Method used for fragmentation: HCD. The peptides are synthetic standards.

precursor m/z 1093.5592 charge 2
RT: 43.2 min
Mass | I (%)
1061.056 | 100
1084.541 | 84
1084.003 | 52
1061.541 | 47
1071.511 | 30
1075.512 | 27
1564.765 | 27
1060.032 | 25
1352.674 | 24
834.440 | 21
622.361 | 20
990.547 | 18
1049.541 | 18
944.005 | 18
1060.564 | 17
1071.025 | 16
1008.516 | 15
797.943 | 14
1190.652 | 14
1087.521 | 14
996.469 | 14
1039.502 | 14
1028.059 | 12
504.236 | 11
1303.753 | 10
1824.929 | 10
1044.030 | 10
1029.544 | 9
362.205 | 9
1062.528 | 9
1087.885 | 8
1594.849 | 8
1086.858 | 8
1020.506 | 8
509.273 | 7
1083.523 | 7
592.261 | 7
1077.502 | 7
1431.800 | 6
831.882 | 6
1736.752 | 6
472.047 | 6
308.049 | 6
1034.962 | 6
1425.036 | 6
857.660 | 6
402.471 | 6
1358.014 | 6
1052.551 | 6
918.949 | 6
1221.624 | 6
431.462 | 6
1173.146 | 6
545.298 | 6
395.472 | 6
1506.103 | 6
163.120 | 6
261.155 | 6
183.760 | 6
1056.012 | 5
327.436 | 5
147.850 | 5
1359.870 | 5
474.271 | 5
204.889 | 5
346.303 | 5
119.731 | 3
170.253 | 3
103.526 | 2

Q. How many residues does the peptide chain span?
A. Its length is 18 residues.

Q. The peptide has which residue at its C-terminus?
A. Lysine, K.

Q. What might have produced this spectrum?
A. VAEYEYQLTVRPDLFTNK
How sure: 99%

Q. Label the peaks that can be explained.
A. 261.155 is y2, 362.205 is y3, 509.273 is y4, 545.298 is y9++, 592.261 is b5, 622.361 is y5, 797.943 is y13++, 834.440 is y7, 990.547 is y8, 996.469 is b8, 1008.516 is y16++, 1020.506 is b17++, 1044.030 is y17++, 1084.541 is precursor-H2O++, 1190.652 is y10, 1303.753 is y11, 1352.674 is b11, 1431.800 is y12, 1564.765 is b13, 1594.849 is y13, 1824.929 is b15